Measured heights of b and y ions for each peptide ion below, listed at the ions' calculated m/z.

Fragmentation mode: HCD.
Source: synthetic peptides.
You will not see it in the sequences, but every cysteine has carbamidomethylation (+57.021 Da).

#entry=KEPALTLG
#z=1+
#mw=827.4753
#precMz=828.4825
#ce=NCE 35
mass/charge    Int.           assignment
============================================
189.123        1777           y2+
258.145        5640           b2+
290.171        1296           y3+
403.255        1185           y4+
426.235        2734           b4+
539.319        4661           b5+
571.345        10000          y6+
640.366        2367           b6+
700.388        462            y7+
753.451        1925           b7+

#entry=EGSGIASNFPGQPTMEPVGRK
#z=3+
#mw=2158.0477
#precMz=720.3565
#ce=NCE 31
mass/charge    Int.           assignment
============================================
147.113        850            y1+
187.071        845            b2+
230.156        215            y4++
278.682        722            y5++
331.125        1013           b4+
360.235        864            y3+
444.209        1016           b5+
507.774        2686           y9++
556.357        5449           y5+
571.803        328            y10++
600.314        387            y11++
648.840        10000          y12++
685.399        1620           y6+
722.374        3450           y13++
779.396        1040           y14++
816.440        2115           y7+
822.912        3945           y15++
858.430        6821           y16++
863.389        792            b9+
914.972        490            y17++
917.487        1167           y8+
943.483        931            y18++
986.999        605            y19++
1014.540       9990           y9+
1142.599       327            y10+
1199.620       1088           y11+
1296.673       3992           y12+

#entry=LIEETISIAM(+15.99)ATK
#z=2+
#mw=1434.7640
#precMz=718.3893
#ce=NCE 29
mass/charge    Int.           assignment
============================================
147.113        537            y1+
227.175        6011           b2+
248.160        589            y2+
319.198        984            y3+
356.218        2008           b3+
466.233        1510           y4+
485.261        1104           b4+
537.270        3638           y5+
586.308        781            b5+
650.354        1859           y6+
737.386        10000          y7+
850.470        4297           y8+
951.518        5015           y9+
1080.561       3962           y10+
1209.603       8774           y11+
1322.687       408            y12+

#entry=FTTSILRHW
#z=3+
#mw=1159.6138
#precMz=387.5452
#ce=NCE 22
mass/charge    Int.           assignment
============================================
205.097        978            y1+
249.123        1241           b2+
306.174        145            y4++
342.156        261            y2+
362.716        492            y5++
406.232        1220           y6++
456.756        10000          y7++
478.769        275            b8++
498.257        1210           y3+
507.280        9604           y8++
611.341        1321           y4+
724.425        718            y5+
811.457        1422           y6+
819.472        138            b7+
912.505        111            y7+

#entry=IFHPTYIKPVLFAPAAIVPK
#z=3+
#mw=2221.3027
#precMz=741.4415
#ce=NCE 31
mass/charge    Int.           assignment
============================================
147.113        1298           y1+
244.166        10000          y2+
261.160        650            b2+
343.234        1439           y3+
348.226        898            y7++
398.219        9824           b3+
456.318        166            y4+
457.279        522            y9++
527.355        177            y5+
596.319        333            b5+
598.392        116            y6+
598.845        495            b10++
611.882        183            y12++
655.387        875            b11++
675.929        293            y13++
695.445        3425           y7+
759.382        1147           b6+
764.440        988            b13++
766.482        1544           y8+
848.485        831            b15++
864.527        162            y16++
872.466        2343           b7+
884.003        1337           b16++
913.053        1660           y17++
913.551        4216           y9+
940.545        382            b17++
981.582        142            y18++
1000.561       955            b8+
1026.635       1643           y10+
1125.703       331            y11+
1196.683       173            b10+
1222.756       1910           y12+
1350.851       159            y13+
1527.872       287            b13+

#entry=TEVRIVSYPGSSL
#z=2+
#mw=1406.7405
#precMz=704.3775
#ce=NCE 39
mass/charge    Int.           assignment
============================================
132.102        3667           y1+
219.134        6426           y2+
231.098        3215           b2+
306.166        826            y3+
330.166        920            b3+
363.187        398            y4+
460.240        9365           y5+
486.267        5244           b4+
599.351        1907           b5+
623.304        394            y6+
698.420        2456           b6+
785.452        7617           b7+
948.515        10000          b8+
1045.568       224            b9+
1102.589       2108           b10+
1189.621       429            b11+

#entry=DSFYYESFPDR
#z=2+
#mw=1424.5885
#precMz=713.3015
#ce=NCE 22
mass/charge    Int.           assignment
============================================
175.119        1017           y1+
203.066        774            b2+
350.135        4028           b3+
387.199        4333           y3+
513.198        2568           b4+
534.267        2825           y4+
538.738        1011           y8++
612.272        2323           y9++
621.299        4844           y5+
676.261        1172           b5+
750.342        6660           y6+
805.304        1049           b6+
892.336        966            b7+
913.405        10000          y7+
1076.468       4924           y8+

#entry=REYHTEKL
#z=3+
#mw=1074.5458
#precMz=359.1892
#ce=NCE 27
mass/charge    Int.           assignment
============================================
132.102        4141           y1+
260.197        3245           y2+
286.151        4329           b2+
293.640        4956           b4++
314.177        1464           y5++
344.164        3149           b5++
389.239        637            y3+
395.708        694            y6++
408.685        5190           b6++
449.214        8999           b3+
472.733        10000          b7++
490.287        3728           y4+
586.273        3328           b4+
627.346        910            y5+
687.321        1134           b5+
816.363        3950           b6+

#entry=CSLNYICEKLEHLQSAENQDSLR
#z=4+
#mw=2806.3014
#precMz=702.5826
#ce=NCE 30
mass/charge    Int.           assignment
============================================
175.119        6006           y1+
248.070        7822           b2+
288.203        1689           y2+
361.154        3025           b3+
375.235        8647           y3+
475.197        1453           b4+
490.262        7295           y4+
618.321        4800           y5+
638.260        3074           b5+
732.363        5742           y6+
778.378        1400           y19+++
820.405        1277           y14++
854.087        1459           y21+++
861.406        5884           y7+
932.443        4219           y8+
1019.475       10000          y9+
1028.990       8452           y17++
1085.531       4519           y18++
1147.534       5288           y10+
1260.618       3137           y11+

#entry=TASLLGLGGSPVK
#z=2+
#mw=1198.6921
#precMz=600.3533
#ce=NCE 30
mass/charge    Int.           assignment
============================================
147.113        1694           y1+
173.092        2898           b2+
260.124        2305           b3+
343.234        1283           y3+
373.208        1344           b4+
414.253        238            y9++
430.266        293            y4+
486.292        718            b5+
487.287        905            y5+
543.314        318            b6+
544.309        3325           y6+
656.398        247            b7+
657.393        1602           y7+
714.414        10000          y8+
827.499        5195           y9+
940.583        900            y10+
1027.615       2659           y11+